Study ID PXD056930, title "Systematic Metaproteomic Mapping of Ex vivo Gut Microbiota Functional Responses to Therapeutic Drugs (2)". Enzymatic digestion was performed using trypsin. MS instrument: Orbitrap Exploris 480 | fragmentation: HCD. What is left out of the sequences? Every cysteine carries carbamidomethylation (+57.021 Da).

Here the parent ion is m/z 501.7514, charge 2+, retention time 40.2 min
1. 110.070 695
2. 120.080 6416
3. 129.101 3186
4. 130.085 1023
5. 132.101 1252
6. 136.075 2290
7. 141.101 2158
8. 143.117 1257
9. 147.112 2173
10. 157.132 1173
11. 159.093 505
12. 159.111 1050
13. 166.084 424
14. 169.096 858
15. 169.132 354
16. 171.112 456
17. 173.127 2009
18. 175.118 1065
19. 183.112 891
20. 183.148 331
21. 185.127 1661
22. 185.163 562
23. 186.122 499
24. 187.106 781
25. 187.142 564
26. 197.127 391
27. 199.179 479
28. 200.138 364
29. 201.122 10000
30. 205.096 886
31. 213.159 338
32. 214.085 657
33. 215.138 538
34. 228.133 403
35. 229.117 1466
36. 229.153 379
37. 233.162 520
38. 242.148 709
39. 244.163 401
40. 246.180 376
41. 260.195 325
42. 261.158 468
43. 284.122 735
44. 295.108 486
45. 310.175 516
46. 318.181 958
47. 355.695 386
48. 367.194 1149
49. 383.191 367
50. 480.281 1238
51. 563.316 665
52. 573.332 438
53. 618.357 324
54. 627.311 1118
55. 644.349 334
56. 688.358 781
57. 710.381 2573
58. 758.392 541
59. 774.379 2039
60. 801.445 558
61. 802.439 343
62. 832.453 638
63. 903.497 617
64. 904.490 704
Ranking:
* DLFM(+15.99)LGYK (high, 99%)
Share of listed intensity explained: 56%
Annotated peaks: y1 +K (147.112) | y2 +Y (310.175) | y3 +G (367.194) | y4 +L (480.281) | y5 +M(+15.99) (627.311) | y6 +F (774.379) | b2 +DL (229.117) | y1-H2O (129.101) | y1-NH3 (130.085) | y5-CH4SO (563.316) | y6-CH4SO (710.381) | a2 (201.122) | int. LG-CO (143.117) | int. LG (171.112) | int. LF-CO (233.162) | int. LF (261.158) | int. FM(+15.99) (295.108) | Imm-F (120.080) | Imm-Y (136.075)